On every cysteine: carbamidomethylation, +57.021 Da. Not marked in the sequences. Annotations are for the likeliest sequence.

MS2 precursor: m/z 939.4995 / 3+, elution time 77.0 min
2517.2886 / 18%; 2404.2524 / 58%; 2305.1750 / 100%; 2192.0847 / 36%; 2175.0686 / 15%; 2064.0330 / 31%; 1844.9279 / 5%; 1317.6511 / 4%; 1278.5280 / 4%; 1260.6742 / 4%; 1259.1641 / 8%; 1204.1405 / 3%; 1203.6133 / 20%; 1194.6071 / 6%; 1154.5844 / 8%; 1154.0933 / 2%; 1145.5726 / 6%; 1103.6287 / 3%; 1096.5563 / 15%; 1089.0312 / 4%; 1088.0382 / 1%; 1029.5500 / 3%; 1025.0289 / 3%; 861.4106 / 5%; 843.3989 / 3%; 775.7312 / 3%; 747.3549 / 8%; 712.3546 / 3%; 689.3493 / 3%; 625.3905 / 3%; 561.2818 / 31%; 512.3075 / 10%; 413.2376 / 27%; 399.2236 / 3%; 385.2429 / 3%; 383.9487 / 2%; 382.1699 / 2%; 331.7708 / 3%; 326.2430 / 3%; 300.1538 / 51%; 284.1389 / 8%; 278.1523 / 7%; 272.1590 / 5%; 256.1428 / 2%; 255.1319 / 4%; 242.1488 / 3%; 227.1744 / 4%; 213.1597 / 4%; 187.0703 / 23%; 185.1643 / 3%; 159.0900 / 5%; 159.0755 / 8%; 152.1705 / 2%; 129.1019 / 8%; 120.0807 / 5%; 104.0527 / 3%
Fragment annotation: y2 +MK (278.1523), y4 +PW (561.2818), y5 +W (747.3549), y6 +N (861.4106), y9 +GVK (1145.5726), y11^2 +FM (712.3546), y16 (2064.0330), y17 +Q (2192.0847), y17^2 (1096.5563), y18 +I (2305.1750), y19 +V (2404.2524), y20 +L (2517.2886), y20^2 (1259.1641), b2 +DA (187.0703), b3 +L (300.1538), b4 +L (413.2376), b5 +V (512.3075), b6 +I (625.3905), y1-H2O (129.1019), y17-NH3 (2175.0686), y17-NH3^2 (1088.0382), a2 (159.0755), a3 (272.1590), a4 (385.2429), int(LV-CO) (185.1643), int(LV) (213.1597), int(LL) (227.1744), int(IQ) (242.1488), int(WP-CO) (256.1428), int(WP) (284.1389), int(LLV) (326.2430), immonium M (104.0527), immonium F (120.0807), immonium W (159.0900)
ID: DALLVIQWNIRAFMGVKNWPWMK
Probability: 0.99
PTMs: none; Precursor mass error: -1.8 ppm; Intensity explained: 85%; Precursor neutral mass: 2815.477 Da; Residues the ladder does not order: D1-A2, W8-A12, F13-M14, G15-K17, P20-W21, M22-K23

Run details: Organism(s): Mus musculus. Experimental condition: material: heart. The protease here was trypsin. Data were collected on Q Exactive.